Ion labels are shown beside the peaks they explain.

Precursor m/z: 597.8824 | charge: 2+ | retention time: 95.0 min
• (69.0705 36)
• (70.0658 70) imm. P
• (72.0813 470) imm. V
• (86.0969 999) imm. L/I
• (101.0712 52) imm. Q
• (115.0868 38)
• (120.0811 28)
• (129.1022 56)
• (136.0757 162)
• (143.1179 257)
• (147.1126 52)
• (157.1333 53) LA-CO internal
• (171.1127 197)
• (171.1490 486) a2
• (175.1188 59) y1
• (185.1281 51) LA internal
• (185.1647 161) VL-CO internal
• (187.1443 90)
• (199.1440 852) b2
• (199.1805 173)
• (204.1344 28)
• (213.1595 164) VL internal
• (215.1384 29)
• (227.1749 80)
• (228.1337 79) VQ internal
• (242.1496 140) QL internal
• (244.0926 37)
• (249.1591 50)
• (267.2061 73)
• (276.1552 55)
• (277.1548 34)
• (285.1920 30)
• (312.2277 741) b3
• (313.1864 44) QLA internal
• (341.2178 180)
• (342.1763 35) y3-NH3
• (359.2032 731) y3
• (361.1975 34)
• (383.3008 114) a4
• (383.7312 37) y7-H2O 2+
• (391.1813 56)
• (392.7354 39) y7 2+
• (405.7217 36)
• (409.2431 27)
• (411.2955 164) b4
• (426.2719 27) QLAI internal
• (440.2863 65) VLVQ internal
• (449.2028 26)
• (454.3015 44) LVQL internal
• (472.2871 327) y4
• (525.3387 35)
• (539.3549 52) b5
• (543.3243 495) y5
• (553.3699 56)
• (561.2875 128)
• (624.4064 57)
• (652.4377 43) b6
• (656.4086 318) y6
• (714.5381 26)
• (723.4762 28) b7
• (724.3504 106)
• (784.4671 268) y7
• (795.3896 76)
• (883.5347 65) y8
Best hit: VVLVQLAIPSR
Estimated confidence: confident, 99%
Mods: none | Monoisotopic mass: 1193.7496 Da | Bonds covered: 8 of 10 | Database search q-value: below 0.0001 | Order not fixed by the main ion series: P9-S10
Likely also present: IINEPTAAAIAYGLDEK, charge 3, m/z 596.98; its peaks: y1 147.1126, b2 227.1749, y2 276.1552, b3 341.2178, y3 391.1813, y5 561.2875, y6 724.3504, y7 795.3896

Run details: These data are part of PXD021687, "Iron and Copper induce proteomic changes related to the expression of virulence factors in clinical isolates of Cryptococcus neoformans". Sample origin: Cryptococcus neoformans VNI. Conditions of this sample: strain: clinical isolate 2807 (VNI); material: cytoplasmic protein extract of yeast cells; medium: minimal medium. Digestion enzyme: trypsin. These spectra were measured on Q Exactive HF.